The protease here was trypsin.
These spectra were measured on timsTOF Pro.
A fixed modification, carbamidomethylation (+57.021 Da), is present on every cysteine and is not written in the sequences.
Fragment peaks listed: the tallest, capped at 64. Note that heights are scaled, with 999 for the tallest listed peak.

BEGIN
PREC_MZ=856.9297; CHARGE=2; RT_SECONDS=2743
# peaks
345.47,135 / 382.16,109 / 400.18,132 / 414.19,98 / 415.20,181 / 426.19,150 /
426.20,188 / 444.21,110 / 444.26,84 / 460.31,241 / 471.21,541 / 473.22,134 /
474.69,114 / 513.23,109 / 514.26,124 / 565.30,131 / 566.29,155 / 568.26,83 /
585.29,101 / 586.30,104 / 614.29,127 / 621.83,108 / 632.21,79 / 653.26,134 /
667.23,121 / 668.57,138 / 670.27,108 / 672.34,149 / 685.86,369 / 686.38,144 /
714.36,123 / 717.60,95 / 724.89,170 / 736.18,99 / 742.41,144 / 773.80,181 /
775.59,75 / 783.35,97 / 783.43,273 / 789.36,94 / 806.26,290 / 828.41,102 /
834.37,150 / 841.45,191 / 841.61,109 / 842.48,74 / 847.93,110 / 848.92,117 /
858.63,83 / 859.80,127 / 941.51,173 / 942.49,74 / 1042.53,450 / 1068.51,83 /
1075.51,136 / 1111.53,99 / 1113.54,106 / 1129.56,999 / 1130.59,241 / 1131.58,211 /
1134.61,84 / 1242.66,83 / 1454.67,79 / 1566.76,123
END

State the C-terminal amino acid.
Lysine (K).

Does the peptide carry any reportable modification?
No, none.

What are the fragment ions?
460.31: y4 | 783.43: y7 | 941.51: y9 | 1042.53: y10 | 1129.56: y11 | 565.30: y11 2+ | 1242.66: y12 | 621.83: y12 2+ | 685.86: y14 2+ | 742.41: y15 2+ | 400.18: b4 | 471.21: b5 | 1566.76: b16 | 566.29: b6-H2O | 847.93: prec-H2O 2+

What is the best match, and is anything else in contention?
NDIGAISTTGHGESILK
Probability: 0.99
Other contenders: none

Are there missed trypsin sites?
No, none.